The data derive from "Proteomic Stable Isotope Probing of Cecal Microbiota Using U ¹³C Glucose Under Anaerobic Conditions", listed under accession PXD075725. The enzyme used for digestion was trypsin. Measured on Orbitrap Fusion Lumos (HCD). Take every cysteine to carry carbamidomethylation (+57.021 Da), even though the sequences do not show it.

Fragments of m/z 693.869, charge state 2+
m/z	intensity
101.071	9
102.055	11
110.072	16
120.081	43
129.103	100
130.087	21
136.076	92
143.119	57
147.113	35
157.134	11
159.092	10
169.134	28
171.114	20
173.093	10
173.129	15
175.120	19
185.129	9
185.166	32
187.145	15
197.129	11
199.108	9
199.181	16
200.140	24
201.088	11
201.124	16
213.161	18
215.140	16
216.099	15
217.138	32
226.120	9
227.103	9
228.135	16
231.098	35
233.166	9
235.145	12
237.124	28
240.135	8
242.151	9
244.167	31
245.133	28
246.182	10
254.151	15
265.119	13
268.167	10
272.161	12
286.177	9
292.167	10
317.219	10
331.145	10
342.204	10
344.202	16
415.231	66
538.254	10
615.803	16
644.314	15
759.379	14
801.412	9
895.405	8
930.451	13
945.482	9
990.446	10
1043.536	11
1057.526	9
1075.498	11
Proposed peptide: LMVIEEASVPGNK, probability 0.99
PTMs: none | Monoisotopic mass: 1385.7225 Da | Matched intensity: 28% | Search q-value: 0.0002 | Order not fixed by the main ion series: L1-M2, E6-V9, P10-N12
Ion assignments:
- imm E, 102.055
- y1-H2O, 129.103
- y1-NH3, 130.087
- y1, 147.113
- a2, 217.138
- b2, 245.133
- y6-H2O^2+, 292.167
- b3, 344.202
- y4, 415.231
- y8, 801.412
- y9, 930.451
- y10, 1043.536